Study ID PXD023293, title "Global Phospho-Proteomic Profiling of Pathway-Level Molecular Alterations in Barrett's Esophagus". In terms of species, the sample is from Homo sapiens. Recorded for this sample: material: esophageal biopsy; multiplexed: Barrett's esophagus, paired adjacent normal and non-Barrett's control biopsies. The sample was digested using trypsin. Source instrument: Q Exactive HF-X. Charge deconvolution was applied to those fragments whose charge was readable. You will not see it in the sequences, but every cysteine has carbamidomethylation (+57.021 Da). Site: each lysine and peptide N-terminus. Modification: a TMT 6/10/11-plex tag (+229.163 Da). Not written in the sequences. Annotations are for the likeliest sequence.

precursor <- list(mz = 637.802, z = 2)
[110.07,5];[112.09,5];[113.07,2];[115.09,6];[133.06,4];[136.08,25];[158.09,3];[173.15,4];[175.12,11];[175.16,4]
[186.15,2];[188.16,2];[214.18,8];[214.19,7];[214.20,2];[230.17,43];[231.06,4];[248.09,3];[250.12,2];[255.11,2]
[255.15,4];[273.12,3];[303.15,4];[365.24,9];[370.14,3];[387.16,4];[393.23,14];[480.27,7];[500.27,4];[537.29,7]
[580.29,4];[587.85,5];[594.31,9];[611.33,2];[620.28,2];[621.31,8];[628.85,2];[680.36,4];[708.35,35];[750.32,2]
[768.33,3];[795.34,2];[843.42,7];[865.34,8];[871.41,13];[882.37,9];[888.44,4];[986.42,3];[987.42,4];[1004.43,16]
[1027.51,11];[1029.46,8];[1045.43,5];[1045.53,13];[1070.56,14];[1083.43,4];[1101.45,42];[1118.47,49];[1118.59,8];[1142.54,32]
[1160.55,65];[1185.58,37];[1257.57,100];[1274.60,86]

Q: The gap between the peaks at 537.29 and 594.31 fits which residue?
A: Observed 57.02, residue mass 57.02, matched to glycine (G).

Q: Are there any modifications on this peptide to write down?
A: No modifications to list.

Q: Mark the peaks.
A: imm(R-NH3) at 112.09 | y1 at 133.06 | imm(Y) at 136.08 | whole tag at 230.17 | y2-NH3 at 231.06 | y2 at 248.09 | a1 at 365.24 | y3-NH3 at 387.16 | b1 at 393.23 | b2 at 480.27 | b3 at 537.29 | b4 at 594.31 | a5 at 680.36 | b5 at 708.35 | y7 at 795.34 | a6 at 843.42 | y8-NH3 at 865.34 | b6 at 871.41 | y8 at 882.37 | b7 at 1027.51 | b8 at 1142.54 | p at 1274.60

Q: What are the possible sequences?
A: YSGGNYRDN [99%]

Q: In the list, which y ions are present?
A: y1, y2, y7 and y8.